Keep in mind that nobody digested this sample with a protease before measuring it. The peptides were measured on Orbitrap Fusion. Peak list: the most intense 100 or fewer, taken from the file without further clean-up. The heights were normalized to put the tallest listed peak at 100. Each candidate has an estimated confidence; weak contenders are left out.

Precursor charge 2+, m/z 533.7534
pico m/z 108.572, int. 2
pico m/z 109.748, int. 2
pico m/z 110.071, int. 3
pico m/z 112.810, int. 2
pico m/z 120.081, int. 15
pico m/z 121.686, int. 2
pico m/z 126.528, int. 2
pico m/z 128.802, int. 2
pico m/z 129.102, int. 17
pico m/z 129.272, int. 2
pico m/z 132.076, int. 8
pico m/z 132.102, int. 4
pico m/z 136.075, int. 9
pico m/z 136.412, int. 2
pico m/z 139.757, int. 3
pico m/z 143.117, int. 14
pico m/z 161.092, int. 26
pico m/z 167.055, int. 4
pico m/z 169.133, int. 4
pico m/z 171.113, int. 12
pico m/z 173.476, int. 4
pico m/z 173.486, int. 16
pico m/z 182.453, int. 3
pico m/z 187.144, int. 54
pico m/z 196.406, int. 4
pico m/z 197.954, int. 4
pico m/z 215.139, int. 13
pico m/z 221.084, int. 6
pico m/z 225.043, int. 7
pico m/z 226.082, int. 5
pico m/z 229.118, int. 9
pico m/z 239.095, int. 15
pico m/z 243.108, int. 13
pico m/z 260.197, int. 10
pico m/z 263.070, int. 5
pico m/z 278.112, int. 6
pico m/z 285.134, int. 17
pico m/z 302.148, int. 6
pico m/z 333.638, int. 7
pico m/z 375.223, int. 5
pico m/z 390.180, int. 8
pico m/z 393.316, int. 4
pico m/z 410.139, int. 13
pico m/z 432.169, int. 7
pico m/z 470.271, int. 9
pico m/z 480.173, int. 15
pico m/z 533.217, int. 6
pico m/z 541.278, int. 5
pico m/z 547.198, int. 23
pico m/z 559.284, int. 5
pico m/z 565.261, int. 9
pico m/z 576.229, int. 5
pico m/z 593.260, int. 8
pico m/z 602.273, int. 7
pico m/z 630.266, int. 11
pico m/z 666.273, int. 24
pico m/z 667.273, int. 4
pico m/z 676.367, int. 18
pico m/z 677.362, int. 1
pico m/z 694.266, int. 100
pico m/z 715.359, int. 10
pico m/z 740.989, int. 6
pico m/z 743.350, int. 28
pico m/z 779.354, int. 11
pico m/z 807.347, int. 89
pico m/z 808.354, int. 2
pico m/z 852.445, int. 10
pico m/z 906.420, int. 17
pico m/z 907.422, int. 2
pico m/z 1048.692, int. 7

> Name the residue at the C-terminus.
Alanine (A)

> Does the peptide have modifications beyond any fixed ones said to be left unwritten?
Modified: yes (oxidation on M3).

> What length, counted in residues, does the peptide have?
A total of 9 residues.

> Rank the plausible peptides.
FHM[Oxidation]DFIVAA [confident]

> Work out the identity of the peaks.
- immonium H, 110.071
- immonium F, 120.081
- y2, 161.092
- b2, 285.134
- internal M[Oxidation]DF, 410.139
- b3, 432.169
- b4, 547.198
- b5-64, 630.266
- a5, 666.273
- a5+i, 667.273
- b5, 694.266
- b6-64, 743.350
- a6, 779.354
- b6, 807.347
- b6+i, 808.354
- b7, 906.420
- b7+i, 907.422

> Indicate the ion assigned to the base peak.
The m/z 694.266 peak is b5, meaning the first 5 residues (FHMDF), charge 1+.